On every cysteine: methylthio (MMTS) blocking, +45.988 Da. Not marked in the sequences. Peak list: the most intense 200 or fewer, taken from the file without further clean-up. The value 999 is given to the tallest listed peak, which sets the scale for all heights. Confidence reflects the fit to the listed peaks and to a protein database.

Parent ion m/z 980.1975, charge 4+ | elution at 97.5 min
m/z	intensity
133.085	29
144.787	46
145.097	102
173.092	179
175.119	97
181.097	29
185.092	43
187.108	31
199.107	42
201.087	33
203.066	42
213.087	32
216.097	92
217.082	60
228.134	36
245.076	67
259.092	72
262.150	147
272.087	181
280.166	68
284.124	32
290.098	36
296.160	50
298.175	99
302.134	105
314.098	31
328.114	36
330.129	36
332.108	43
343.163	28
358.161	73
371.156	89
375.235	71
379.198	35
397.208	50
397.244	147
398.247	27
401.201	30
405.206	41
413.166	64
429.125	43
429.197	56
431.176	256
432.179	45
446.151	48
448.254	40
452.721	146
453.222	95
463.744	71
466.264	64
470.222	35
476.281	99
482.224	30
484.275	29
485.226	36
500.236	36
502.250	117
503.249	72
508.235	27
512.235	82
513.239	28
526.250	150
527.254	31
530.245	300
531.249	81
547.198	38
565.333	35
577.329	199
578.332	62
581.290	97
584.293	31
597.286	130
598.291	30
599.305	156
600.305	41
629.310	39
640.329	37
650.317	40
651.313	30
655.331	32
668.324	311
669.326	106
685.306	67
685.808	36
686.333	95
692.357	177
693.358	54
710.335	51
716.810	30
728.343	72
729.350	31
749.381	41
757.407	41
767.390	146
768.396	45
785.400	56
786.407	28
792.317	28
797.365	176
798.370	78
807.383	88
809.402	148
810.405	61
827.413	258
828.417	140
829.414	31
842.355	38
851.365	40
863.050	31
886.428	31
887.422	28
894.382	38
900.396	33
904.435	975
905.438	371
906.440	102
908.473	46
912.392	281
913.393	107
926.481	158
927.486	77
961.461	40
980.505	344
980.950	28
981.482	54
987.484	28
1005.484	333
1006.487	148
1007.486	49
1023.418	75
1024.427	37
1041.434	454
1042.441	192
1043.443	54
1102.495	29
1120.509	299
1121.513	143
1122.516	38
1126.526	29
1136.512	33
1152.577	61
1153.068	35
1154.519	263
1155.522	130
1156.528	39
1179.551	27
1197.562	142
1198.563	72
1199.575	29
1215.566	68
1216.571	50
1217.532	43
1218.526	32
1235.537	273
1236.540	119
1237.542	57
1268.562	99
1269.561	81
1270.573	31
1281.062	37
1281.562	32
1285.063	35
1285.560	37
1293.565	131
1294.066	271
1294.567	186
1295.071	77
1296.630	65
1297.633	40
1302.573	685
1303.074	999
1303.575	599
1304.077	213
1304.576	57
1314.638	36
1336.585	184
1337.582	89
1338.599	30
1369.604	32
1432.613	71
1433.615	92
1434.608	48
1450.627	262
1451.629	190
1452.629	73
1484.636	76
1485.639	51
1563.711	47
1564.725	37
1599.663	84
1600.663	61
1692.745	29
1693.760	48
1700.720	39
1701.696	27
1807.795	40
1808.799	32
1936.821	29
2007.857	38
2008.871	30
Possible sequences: {"TAEEVPTVVSDSVPPTTEAAEDEINTDDTPDDTTLSR": "99%"}
Modifications: none | Chemical formula: C161H257N41O72 | Theoretical neutral mass: 3916.7709 Da | Backbone bonds with an ion: 27 of 36 | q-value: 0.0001 | Protein match: Uncharacterized protein (MARPO_0081s0068, A0A2R6WKH0) | Species: Marchantia polymorpha
Ion assignments: a2 at 145.097, b2 at 173.092, y1 at 175.119, int(PT-H2O) at 181.097, int(PD-CO) at 185.092, int(VS) at 187.108, int(PT) at 199.107, int(AE) at 201.087, int(SD) at 203.066, int(PD) at 213.087, int(NT) at 216.097, int(TD) at 217.082, int(IN) at 228.134, int(ED) at 245.076, int(EE) at 259.092, y2 at 262.150, int(SDS-H2O) at 272.087, y5-H2O^2 at 280.166, b3-H2O at 284.124, int(SDS) at 290.098, int(PPT) at 296.160, int(VPT) at 298.175, b3 at 302.134, int(TDD-H2O) at 314.098, int(PDD) at 328.114, int(AEE) at 330.129, int(TDD) at 332.108, int(EEV) at 358.161, y3 at 375.235, int(PPTT) at 397.208, int(VPTV) at 397.244, int(VPTV)+i at 398.247, int(VVSD) at 401.201, b4-H2O at 413.166, int(AEEV) at 429.197, b4 at 431.176, b4+i at 432.179, int(NTDD) at 446.151, y8^2 at 452.721, y8^2+i at 453.222, y4 at 476.281, int(PTVVS) at 484.275, int(PTTEA) at 500.236, a5 at 502.250, a5+i at 503.249, b5-H2O at 512.235, b5-H2O+i at 513.239, int(PPTTE) at 526.250, int(PPTTE)+i at 527.254, b5 at 530.245, b5+i at 531.249, y5 at 577.329, y5+i at 578.332, int(PPTTEA) at 597.286, int(PPTTEA)+i at 598.291, int(PTVVSD) at 599.305, int(PTVVSD)+i at 600.305, y6 at 692.357, y6+i at 693.358, b7-H2O at 710.335, y13-H2O^2 at 716.810, b7 at 728.343, b7+i at 729.350, y7 at 807.383, b8-H2O at 809.402, b8-H2O+i at 810.405, b8 at 827.413, b8+i at 828.417, b8+2i at 829.414, y8-H2O at 886.428, y8 at 904.435, y8+i at 905.438, y8+2i at 906.440, b9-H2O at 908.473, b9 at 926.481, b9+i at 927.486, y9 at 1005.484, y9+i at 1006.487, y9+2i at 1007.486, y10-H2O at 1102.495, y10 at 1120.509, y10+i at 1121.513, y10+2i at 1122.516, b12-H2O at 1197.562, b12-H2O+i at 1198.563, b12-H2O+2i at 1199.575, b12 at 1215.566, b12+i at 1216.571, y11-H2O at 1217.532, y11-H2O+i at 1218.526, y11 at 1235.537, y11+i at 1236.540, y11+2i at 1237.542, y24-H2O^2 at 1293.565, y24-NH3^2 at 1294.066, y24-NH3^2+i at 1294.567, y24-NH3^2+2i at 1295.071, b13-H2O at 1296.630, b13-H2O+i at 1297.633, y24^2 at 1302.573, y24^2+i at 1303.074, y24^2+2i at 1303.575, y24^2+3i at 1304.077, b13 at 1314.638, y12 at 1336.585, y12+i at 1337.582, y13-H2O at 1432.613, y13-H2O+i at 1433.615, y13-H2O+2i at 1434.608, y13 at 1450.627, y13+i at 1451.629, y13+2i at 1452.629, y14 at 1563.711, y14+i at 1564.725, y15 at 1692.745, y15+i at 1693.760, y16 at 1807.795, y16+i at 1808.799, y17 at 1936.821, y18 at 2007.857, y18+i at 2008.871

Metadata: Sample source (organism): Marchantia polymorpha. Cleavage enzyme: trypsin. Fragment spectra were generated by HCD and measured on Orbitrap Exploris 480.